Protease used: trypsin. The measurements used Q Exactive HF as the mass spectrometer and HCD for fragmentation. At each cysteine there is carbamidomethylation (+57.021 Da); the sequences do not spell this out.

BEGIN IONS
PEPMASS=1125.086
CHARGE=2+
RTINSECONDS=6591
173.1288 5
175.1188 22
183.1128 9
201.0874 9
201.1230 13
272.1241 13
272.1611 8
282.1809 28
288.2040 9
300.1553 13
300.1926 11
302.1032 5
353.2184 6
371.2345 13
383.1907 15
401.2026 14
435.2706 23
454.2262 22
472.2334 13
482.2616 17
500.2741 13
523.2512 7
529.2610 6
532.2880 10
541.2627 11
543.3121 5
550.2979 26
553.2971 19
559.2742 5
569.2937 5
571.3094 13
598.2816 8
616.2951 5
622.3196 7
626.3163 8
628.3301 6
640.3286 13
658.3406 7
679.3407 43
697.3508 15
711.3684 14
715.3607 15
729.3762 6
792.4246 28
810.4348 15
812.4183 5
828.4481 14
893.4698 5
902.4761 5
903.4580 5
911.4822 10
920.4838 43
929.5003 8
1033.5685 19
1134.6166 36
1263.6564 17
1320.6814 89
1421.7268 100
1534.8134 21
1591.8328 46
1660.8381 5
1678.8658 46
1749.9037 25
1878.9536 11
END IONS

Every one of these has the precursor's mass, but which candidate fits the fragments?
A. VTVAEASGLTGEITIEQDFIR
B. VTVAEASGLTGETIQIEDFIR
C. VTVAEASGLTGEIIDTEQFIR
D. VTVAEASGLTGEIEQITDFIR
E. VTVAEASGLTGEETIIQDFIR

Select B (VTVAEASGLTGETIQIEDFIR). Counting the matched b and y ions gives 24 for A, 26 for B, 22 for C, 23 for D and 23 for E.

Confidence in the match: confident
Annotation: 1421.7268 y(12) | 1320.6814 y(11) | 1678.8658 y(15) | 1591.8328 y(14) | 679.3407 y(5) | 920.4838 y(7) | 1134.6166 y(9) | 792.4246 y(6) | 282.1809 b(3)-H2O | 550.2979 y(4) | 1749.9037 y(16) | 435.2706 y(3) | 175.1188 y(1) | 1534.8134 y(13) | 1033.5685 y(8) | 553.2971 b(6)-H2O | 1263.6564 y(10) | 482.2616 b(5)-H2O | 810.4348 b(9)-H2O | 697.3508 b(8)-H2O | 715.3607 b(8) | 401.2026 internal TVAE | 828.4481 b(9) | 711.3684 y(12) 2+ | 571.3094 b(6) | 201.1230 b(2) | 500.2741 b(5) | 272.1241 internal AEA | 640.3286 b(7)-H2O | 300.1553 internal VAE | 1878.9536 y(17) | 300.1926 b(3) | 911.4822 b(10)-H2O | 532.2880 y(4)-H2O | 201.0874 internal AE | 288.2040 y(2) | 183.1128 b(2)-H2O | 929.5003 b(10) | 272.1611 internal TVA | 658.3406 b(7) | 353.2184 b(4)-H2O | 173.1288 a(2) | 903.4580 y(7)-NH3 | 902.4761 y(7)-H2O | 543.3121 a(6)